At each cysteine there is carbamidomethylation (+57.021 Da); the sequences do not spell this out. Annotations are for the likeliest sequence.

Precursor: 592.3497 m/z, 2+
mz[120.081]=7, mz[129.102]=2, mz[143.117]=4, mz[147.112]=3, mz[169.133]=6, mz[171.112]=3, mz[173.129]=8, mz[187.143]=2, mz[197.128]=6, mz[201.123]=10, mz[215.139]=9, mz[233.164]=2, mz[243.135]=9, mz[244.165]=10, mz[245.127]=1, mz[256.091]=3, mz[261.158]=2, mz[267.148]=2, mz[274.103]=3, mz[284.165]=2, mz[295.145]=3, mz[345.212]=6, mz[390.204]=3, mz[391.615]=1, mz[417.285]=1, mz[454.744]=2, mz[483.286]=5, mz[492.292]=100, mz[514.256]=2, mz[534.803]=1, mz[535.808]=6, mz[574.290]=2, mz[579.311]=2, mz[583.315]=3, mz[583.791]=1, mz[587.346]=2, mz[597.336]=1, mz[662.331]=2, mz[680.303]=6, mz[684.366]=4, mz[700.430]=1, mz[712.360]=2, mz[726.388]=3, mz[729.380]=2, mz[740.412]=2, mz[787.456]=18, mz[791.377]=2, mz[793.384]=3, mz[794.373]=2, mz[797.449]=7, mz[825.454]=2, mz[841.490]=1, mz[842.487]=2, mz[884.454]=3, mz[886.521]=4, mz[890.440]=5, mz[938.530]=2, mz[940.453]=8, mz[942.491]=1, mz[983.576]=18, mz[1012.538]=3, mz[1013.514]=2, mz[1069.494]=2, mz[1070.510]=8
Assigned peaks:
- y1, 147.11
- y2, 244.17
- y3, 345.21
- y6, 700.43
- y7, 787.46
- y8, 886.52
- y9, 983.58
- y9(2+), 492.29
- y10(2+), 535.81
- b2, 201.12
- y1-H2O, 129.10
- y9-H2O(2+), 483.29
- a2, 173.13
- internal PV-CO, 169.13
- internal LT-CO, 187.14
- internal PV, 197.13
- internal LT, 215.14
- internal LE, 243.14
Candidates:
* LSPVSLELTPK: 99%
Modified residues: none | Chemical formula: C54H94N12O17 | Monoisotopic mass: 1182.6860 Da | Intensity explained: 64% | Bonds covered: 8 of 10 | Order not fixed by the main ion series: L6-L8

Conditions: Sample conditions: run type: standard. The peptide ions were fragmented by HCD. Source: synthetic peptides.